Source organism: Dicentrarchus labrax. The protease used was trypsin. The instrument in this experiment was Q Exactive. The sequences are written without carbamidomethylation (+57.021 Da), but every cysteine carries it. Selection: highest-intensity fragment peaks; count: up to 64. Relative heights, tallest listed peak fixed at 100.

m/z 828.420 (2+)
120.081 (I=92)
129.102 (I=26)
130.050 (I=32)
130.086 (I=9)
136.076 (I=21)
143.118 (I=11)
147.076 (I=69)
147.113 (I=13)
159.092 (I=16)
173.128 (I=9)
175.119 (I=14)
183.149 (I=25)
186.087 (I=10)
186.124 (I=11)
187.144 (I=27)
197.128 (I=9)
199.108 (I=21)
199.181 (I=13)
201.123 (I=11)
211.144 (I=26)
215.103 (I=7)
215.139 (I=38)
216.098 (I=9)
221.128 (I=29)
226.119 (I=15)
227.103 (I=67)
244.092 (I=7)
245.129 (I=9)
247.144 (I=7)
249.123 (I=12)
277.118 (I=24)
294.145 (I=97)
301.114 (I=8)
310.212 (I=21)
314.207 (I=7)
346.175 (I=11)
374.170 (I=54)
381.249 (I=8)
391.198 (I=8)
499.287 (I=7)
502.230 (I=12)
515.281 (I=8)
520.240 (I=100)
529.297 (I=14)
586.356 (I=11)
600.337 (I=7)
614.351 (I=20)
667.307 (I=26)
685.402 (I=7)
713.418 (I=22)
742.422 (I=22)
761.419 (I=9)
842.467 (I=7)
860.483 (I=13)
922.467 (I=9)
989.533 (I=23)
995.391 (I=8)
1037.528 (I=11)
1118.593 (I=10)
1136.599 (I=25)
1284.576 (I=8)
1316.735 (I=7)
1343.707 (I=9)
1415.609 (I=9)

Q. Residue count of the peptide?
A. Number of residues: 14.

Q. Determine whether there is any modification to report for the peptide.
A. None to report.

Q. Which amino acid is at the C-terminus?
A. That is glutamine (Q).

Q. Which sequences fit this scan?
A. LTGKDVVFEFPEFQ - confident, 99%

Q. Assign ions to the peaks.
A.
m/z 520.240: y4
m/z 294.145: y2
m/z 120.081: imm. F
m/z 147.076: y1
m/z 227.103: int PE
m/z 374.170: int EFP
m/z 215.139: b2
m/z 130.050: y1-NH3
m/z 187.144: a2
m/z 667.307: y5
m/z 1136.599: b10
m/z 277.118: y2-NH3
m/z 989.533: b9
m/z 713.418: b7
m/z 199.108: int PE-CO
m/z 614.351: b6
m/z 860.483: b8
m/z 502.230: y4-H2O
m/z 186.124: int GK
m/z 586.356: a6
m/z 1118.593: b10-H2O
m/z 245.129: int FP
m/z 197.128: b2-H2O
m/z 515.281: b5
m/z 247.144: int VF
m/z 215.103: int DV

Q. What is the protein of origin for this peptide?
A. 40S ribosomal protein S7 (rps7, A0A8P4GIZ6), residues 180 to 193.

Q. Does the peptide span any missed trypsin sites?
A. 1; cleavage was missed after K4.

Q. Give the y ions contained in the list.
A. y1, y2, y4 and y5.

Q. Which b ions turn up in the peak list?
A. b2, b5, b6, b7, b8, b9 and b10.